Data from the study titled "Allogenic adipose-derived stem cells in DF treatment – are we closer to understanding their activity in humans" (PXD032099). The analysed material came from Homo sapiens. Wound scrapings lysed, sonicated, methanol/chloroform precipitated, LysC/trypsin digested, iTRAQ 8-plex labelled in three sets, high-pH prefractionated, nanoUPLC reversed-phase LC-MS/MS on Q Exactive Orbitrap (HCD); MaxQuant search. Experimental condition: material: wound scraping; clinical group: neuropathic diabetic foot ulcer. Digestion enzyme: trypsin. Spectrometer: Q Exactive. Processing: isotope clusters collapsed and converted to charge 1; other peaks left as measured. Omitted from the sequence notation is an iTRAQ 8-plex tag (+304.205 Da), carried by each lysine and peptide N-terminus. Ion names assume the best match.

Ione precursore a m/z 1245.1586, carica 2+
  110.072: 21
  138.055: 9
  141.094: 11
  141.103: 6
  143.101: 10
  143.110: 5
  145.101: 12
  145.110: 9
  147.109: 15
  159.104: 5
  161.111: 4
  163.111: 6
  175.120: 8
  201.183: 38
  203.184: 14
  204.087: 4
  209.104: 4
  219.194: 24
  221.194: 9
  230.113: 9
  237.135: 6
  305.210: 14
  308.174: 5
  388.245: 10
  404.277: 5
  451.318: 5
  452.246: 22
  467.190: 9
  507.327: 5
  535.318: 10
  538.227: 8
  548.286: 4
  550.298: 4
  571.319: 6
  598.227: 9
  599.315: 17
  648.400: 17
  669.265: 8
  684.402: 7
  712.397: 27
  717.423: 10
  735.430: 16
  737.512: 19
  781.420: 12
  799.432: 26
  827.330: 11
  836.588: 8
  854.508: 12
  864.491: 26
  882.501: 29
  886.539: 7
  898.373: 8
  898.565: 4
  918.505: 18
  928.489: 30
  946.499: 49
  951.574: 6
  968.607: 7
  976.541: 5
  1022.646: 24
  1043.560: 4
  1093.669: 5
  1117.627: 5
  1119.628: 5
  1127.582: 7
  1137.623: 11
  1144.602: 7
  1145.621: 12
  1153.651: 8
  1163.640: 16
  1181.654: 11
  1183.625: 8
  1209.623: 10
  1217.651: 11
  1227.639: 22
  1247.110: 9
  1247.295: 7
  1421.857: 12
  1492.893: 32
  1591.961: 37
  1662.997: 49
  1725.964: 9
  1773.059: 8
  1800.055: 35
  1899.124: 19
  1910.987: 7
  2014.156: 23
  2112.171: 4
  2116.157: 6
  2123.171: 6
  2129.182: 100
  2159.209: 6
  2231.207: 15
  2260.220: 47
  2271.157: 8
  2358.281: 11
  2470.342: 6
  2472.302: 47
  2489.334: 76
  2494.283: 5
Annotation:
| m/z | ion |
|---|---|
| 110.072 | imm. H |
| 230.113 | y2 |
| 305.210 | intact tag |
| 308.174 | internal VAH |
| 467.190 | internal HVDD |
| 737.512 | b1 |
| 827.330 | y7 |
| 836.588 | b2 |
| 898.373 | y8 |
| 1022.646 | b4 |
| 1421.857 | b8 |
| 1492.893 | b9 |
| 1591.961 | b10 |
| 1662.997 | b11 |
| 1800.055 | b12 |
| 1899.124 | b13 |
| 2014.156 | b14 |
| 2112.171 | b15-NH3 |
| 2129.182 | b15 |
| 2260.220 | b16 |
| 2489.334 | prec |
Rank 1: KVADALTNAVAHVDDMPN
Certainty: near certain
Mods: only the fixed ones | Formula: C93[13C]14H177N29[15N]2O34S | Mass error: -7.2 ppm | Bonds covered: 12 of 17 | Protein: Hemoglobin subunit alpha (HBA1, P69905) | Organism: Homo sapiens | Precursor neutral mass: 2488.303 Da | Peptide ends: one end was not made by the enzyme